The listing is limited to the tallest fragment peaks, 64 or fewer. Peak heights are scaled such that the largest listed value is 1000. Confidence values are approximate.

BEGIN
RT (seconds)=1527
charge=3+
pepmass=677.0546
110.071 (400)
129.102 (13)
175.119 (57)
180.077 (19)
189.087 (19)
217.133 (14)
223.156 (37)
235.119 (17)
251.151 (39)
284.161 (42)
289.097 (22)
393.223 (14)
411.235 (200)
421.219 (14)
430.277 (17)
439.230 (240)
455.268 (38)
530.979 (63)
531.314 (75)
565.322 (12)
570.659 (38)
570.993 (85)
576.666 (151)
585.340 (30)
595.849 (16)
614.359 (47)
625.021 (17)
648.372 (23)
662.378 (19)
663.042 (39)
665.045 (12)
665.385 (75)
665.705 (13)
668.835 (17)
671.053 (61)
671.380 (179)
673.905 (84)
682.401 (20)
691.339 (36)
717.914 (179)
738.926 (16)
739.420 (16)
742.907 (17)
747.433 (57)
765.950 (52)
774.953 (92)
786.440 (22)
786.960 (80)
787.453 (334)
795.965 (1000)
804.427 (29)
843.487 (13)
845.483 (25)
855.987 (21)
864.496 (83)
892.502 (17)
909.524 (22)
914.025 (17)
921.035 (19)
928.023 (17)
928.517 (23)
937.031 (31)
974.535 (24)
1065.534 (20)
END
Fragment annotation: 175.12 is y1 +R, 430.28 is y4 +LAA, 909.52 is y8, 455.27 is y8++, 673.91 is y12++, 747.43 is y13++ +F, 795.97 is y14++ +P, 864.50 is y15++ +H, 576.67 is y15+++, 921.04 is y16++ +L, 614.36 is y16+++, 189.09 is b2 +ST, 439.23 is b4 +LH, 892.50 is b16++, 928.02 is b17++ +A, 665.39 is y12-NH3++, 738.93 is y13-NH3++, 786.96 is y14-H2O++, 787.45 is y14-NH3++, 855.99 is y15-NH3++, 284.16 is b3-H2O, 421.22 is b4-H2O, 411.24 is a4, 671.05 is p-H2O+++, 671.38 is p-NH3+++, 223.16 is int. LH-CO, 235.12 is int. HP, 251.15 is int. LH, 682.40 is int. PFPALR, 110.07 is immonium H, 928.52 is b17++ isotope
Ranked matches:
1. STLHPFPALRPPRELAAR [0.99]
Molecular formula: C92H149N29O23; Precursor error: +1.9 ppm; Matched intensity: 75%; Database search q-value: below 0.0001; Taxon: Akkermansia muciniphila; Neutral mass: 2028.142 Da; Stretches of unproven order: S1-T2, P7-R10, P11-E14, L15-A16

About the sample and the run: Sample origin: Akkermansia muciniphila ATCC BAA-835. The study examines how the gut bacterium Akkermansia muciniphila MucT adapts at the proteome level to dietary proanthocyanidins, with attention to iron acquisition and xenosiderophore uptake. Cultures were grown in basal medium with cranberry PACs, grape skin PACs, urolithin A or a vehicle control, in triplicate, and harvested after 12 and 21 hours. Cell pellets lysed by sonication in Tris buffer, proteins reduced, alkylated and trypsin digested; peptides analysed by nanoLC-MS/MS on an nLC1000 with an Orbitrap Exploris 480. The sample: strain: MucT (ATCC BAA-835); material: cells; medium: basal medium; treatment: vehicle control; time: 12 h. The protease here was trypsin. These are HCD spectra acquired on Orbitrap Exploris 480.